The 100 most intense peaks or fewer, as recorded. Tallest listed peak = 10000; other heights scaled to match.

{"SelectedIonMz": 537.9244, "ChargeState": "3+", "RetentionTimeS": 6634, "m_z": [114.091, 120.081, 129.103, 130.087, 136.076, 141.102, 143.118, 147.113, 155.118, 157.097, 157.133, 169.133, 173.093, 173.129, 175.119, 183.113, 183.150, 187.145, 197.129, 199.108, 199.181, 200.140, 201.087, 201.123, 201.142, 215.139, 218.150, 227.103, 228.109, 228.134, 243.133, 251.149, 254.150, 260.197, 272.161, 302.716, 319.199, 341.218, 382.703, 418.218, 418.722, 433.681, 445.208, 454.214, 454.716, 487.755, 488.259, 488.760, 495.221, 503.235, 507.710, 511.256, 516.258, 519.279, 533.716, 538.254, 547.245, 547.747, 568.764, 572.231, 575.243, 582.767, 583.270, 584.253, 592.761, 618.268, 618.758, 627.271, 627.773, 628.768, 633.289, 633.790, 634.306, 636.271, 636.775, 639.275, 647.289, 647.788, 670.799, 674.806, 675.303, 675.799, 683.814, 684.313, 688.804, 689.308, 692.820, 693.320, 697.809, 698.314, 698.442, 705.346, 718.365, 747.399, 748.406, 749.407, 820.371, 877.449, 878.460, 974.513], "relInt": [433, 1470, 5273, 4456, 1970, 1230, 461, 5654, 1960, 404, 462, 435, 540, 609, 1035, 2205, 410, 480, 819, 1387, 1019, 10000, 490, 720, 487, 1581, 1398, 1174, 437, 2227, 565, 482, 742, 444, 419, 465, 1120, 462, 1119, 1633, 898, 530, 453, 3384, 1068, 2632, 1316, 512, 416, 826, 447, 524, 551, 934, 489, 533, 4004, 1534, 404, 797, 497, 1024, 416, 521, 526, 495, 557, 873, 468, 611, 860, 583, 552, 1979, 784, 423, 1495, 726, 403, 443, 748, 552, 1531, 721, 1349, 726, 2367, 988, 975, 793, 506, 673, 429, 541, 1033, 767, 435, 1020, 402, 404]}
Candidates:
  NILSAVGVDADAETAK with a calcium ion in place of two protons (+37.947 Da) (unlocalised) (prob. 90%)
Taxon: Caenorhabditis elegans
Annotation: a2 200.14; y1 147.11; y1-H2O 129.10; y1-NH3 130.09; y14++ 692.82; b2 228.13; y13++ 636.27; y14-H2O++ 683.81; y2 218.15; y3 319.20; y14++ 13C 693.32; y5 519.28; y13-H2O++ 627.27; y13++ 13C 636.78; internal LSA-H2O 254.15; y14-H2O++ 13C 684.31; y2-NH3 201.12; y7 705.35; y6 634.31; y12++ 592.76; y12-NH3++ 584.25; a2 13C 201.14; y13-H2O++ 13C 627.77; b3 341.22; y10++ 507.71; internal LSA 272.16

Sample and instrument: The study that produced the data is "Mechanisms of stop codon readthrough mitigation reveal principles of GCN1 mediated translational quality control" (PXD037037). The study covers Caenorhabditis elegans and Homo sapiens. The protein sample was treated with trypsin for digestion. Mass spectrometer: Q Exactive HF. Fragmentation method: HCD.